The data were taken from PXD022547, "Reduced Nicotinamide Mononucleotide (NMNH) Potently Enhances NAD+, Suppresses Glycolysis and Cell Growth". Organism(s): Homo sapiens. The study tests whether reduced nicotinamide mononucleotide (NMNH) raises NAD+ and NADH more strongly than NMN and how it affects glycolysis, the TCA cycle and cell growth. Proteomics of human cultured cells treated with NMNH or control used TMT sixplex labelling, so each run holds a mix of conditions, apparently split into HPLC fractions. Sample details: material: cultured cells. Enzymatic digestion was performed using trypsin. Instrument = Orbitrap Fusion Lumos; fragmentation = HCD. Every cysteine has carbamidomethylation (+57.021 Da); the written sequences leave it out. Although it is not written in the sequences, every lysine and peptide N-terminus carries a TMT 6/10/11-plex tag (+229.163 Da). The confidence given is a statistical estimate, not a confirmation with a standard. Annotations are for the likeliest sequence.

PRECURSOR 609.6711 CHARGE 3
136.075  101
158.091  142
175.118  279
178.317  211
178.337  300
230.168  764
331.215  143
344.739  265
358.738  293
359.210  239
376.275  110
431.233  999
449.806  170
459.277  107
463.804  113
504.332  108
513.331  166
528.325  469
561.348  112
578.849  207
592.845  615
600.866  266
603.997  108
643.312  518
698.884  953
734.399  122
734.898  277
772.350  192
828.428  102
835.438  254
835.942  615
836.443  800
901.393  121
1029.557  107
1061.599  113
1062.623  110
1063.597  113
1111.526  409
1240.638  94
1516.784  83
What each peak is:
ion	m/z
y1+	175.118
y4+	431.233
y6+	643.312
y7+	772.350
y8+	901.393
y10+	1111.526
y11++	734.898
b1+	359.210
b2++	358.738
b4++	463.804
b5++	528.325
b6++	592.845
b8++	698.884
b9++	734.399
y1-NH3+	158.091
a1+	331.215
prec-NH3+++	603.997
tag ion	230.168
Sequence: EKPLEEPDAQGR - firm
Chemical formula: C73[13C]8H133N19[15N]2O26 | Calculated monoisotopic mass: 1825.9940 Da | Source protein: Death-inducer obliterator 1 (DIDO1, Q9BTC0) | Location: 2097-2108 | Observed mass: 1825.991 Da | Order not fixed by the main ion series: P3-L4, P7-D8, Q10-G11